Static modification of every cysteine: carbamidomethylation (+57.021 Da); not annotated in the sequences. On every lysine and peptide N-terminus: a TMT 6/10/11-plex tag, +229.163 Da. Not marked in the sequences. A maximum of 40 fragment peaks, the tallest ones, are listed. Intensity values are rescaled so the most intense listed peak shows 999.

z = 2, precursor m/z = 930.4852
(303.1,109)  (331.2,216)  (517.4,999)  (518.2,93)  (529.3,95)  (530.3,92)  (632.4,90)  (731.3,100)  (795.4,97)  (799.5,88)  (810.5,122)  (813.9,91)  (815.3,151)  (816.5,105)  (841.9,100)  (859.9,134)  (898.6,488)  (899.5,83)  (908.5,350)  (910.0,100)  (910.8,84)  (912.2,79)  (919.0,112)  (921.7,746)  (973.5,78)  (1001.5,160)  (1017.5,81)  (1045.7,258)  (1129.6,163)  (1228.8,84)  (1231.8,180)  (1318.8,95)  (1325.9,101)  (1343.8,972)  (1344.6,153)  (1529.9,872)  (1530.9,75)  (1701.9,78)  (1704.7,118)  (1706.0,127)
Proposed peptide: TPNSWWQVDLGATR - 99%
Elemental formula: C81[13C]4H127N22[15N]O24
Monoisotopic mass: 1858.9529 Da
Precursor mass error: +1.6 ppm
Share of listed intensity explained: 68%
Cleavages seen: 8 of 13
Source protein: E3 ubiquitin-protein ligase HECTD1 (PAPYR_6652, A0ABQ8UEZ9)
Position in protein: 421-434
Species: Paratrimastix pyriformis
Measured neutral mass: 1858.956 Da
Order taken from the database: P2-N3, L10-R14
Marked peaks: 517.4 [y5], 1343.8 [b9], 1529.9 [y13], 921.7 [parent-H2O++], 1045.7 [y9], 331.2 [b1], 1231.8 [y10], 1129.6 [b7], 1001.5 [b6], 1344.6 [b9 M+1], 815.3 [b5], 303.1 [a1], 1325.9 [b9-H2O], 731.3 [y7], 1318.8 [y11], 518.2 [y5 M+1], 632.4 [y6], 1228.8 [b8], 973.5 [a6], 1530.9 [y13 M+1]

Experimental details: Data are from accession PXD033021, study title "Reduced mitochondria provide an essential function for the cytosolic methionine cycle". Sample species: Paratrimastix pyriformis. The sample: material: cells; tmt channels: differential centrifugation subcellular fractions (LOPIT). Digestion was done with trypsin. Measured on Orbitrap Fusion (CID). Fragments were measured at unit resolution, so match them within 0.5 m/z.